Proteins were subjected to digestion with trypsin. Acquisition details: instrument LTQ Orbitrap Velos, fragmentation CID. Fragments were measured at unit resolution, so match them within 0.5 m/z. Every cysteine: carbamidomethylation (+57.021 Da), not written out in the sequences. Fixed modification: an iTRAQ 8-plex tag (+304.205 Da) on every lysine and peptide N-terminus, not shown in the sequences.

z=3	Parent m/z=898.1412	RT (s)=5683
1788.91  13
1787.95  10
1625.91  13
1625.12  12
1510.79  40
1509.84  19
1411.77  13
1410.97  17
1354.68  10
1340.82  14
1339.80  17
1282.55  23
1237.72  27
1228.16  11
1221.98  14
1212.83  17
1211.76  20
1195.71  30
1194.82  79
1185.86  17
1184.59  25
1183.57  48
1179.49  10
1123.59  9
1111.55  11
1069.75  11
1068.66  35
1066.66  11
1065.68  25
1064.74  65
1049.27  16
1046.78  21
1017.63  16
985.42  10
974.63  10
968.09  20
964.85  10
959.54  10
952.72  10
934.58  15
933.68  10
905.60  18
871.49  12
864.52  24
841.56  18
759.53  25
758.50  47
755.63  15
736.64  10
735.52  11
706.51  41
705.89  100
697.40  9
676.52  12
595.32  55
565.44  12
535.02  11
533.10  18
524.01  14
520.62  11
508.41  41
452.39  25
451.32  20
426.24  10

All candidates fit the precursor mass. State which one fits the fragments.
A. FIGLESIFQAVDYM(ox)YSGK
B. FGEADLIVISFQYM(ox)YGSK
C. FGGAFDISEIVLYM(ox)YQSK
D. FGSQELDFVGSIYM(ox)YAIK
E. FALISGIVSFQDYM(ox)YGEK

A, sequence FIGLESIFQAVDYM(ox)YSGK. Tally of matched b and y ions: 21 for A, 10 for B, 4 for C, 6 for D and 3 for E.

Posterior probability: 0.99
Ion assignments:
m/z 451.32: y1
m/z 508.41: y2
m/z 595.32: y3
m/z 758.50: y4
m/z 905.60: y5
m/z 1068.66: y6
m/z 535.02: y6++
m/z 1183.57: y7
m/z 1282.55: y8
m/z 871.49: y12++
m/z 452.39: b1
m/z 565.44: b2
m/z 735.52: b4
m/z 864.52: b5
m/z 1211.76: b8
m/z 1339.80: b9
m/z 1410.97: b10
m/z 705.89: b10++
m/z 1509.84: b11
m/z 755.63: b11++
m/z 1625.12: b12
m/z 1787.95: b13
m/z 968.09: b14++
m/z 933.68: b6-H2O
m/z 1064.74: b7 or y16++
m/z 759.53: y4 13C
m/z 1069.75: y6 13C
m/z 1184.59: y7 13C
m/z 1212.83: b8 13C
m/z 1340.82: b9 13C
m/z 1411.77: b10 13C
m/z 1788.91: b13 13C